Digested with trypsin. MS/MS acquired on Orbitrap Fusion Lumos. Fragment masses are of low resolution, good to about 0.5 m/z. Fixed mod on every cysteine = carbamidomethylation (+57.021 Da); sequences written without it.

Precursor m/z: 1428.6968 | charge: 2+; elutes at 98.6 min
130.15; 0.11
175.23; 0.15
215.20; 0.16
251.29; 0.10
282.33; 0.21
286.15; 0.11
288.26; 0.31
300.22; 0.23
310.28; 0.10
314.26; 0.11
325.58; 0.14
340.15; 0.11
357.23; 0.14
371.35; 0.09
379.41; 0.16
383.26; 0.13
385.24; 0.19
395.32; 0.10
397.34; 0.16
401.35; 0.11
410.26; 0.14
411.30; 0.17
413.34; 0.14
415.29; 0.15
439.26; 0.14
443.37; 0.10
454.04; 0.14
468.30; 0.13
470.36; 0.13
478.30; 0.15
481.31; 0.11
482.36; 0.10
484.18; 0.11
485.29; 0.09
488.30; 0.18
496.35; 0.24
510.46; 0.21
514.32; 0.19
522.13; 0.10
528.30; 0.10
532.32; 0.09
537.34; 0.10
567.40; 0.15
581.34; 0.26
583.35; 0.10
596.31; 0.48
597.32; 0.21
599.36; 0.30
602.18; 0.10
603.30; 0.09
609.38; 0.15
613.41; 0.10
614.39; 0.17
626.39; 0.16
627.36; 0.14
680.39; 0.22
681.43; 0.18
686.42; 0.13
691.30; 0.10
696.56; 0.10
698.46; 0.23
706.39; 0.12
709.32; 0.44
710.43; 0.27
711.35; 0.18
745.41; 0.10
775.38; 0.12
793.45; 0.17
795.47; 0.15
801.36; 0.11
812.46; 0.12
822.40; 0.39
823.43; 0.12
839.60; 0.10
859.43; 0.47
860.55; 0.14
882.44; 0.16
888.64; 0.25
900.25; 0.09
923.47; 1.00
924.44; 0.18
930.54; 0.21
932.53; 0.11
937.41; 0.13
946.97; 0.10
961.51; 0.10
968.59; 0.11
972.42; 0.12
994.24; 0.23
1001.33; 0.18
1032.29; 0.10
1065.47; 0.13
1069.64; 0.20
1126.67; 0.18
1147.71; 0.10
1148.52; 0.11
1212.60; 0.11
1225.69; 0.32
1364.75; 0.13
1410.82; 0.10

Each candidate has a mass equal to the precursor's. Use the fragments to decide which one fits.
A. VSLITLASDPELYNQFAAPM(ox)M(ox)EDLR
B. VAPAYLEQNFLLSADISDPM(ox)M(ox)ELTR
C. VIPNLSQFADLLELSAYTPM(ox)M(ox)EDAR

Choice A (VSLITLASDPELYNQFAAPM(ox)M(ox)EDLR). b and y ion matches: 15 for A, 3 for B and 3 for C.

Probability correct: 0.99
Peak labels: y(1)+ at 175.23; y(2)+ at 288.26; b(3)+ at 300.22; y(3)-H2O+ or a(4)+ at 385.24; b(4)-H2O+ at 395.32; b(4)+ at 413.34; b(5)-H2O+ at 496.35; b(5)+ at 514.32; y(4)+ at 532.32; a(6)+ at 599.36; b(6)-H2O+ at 609.38; b(7)-H2O+ at 680.39; b(7)+ at 698.46; b(9)-H2O+ at 882.44; y(7)+ at 923.47; y(7)+ M+1 at 924.44; y(15)++ at 930.54; y(9)+ at 1065.47; b(11)+ at 1126.67; y(10)+ at 1212.60